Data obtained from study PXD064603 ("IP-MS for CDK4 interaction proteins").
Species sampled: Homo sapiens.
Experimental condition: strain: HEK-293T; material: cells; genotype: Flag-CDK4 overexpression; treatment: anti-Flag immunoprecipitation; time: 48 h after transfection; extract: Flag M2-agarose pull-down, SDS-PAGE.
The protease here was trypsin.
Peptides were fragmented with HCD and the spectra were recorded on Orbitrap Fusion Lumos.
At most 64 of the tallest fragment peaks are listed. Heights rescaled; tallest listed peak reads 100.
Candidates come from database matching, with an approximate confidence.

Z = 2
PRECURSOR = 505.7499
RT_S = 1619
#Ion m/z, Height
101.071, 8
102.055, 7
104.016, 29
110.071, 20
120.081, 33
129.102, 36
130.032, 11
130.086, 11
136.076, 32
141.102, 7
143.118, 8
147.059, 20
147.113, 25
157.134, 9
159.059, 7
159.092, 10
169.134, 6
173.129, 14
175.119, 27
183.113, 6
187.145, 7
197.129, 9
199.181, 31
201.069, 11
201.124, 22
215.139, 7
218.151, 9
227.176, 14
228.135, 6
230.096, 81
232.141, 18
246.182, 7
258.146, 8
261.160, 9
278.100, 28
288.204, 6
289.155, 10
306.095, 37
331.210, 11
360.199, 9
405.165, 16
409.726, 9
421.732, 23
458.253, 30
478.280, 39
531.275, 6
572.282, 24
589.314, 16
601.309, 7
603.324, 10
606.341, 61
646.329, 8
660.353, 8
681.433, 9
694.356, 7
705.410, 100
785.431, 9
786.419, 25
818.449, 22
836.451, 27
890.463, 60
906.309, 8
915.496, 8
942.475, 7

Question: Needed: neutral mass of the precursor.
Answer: The neutral mass is 1009.485 Da, from (m/z − 1.00728) × 2.

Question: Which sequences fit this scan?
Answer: C(+71.04)MVQFVGR 0.90

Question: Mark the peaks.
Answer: [(101.071, "immonium Q"), (120.081, "immonium F"), (147.059, "a1"), (175.119, "y1"), (232.141, "y2"), (278.100, "a2"), (306.095, "b2"), (331.210, "y3"), (405.165, "b3"), (478.280, "y4"), (589.314, "y5-17"), (606.341, "y5"), (705.410, "y6"), (836.451, "y7")]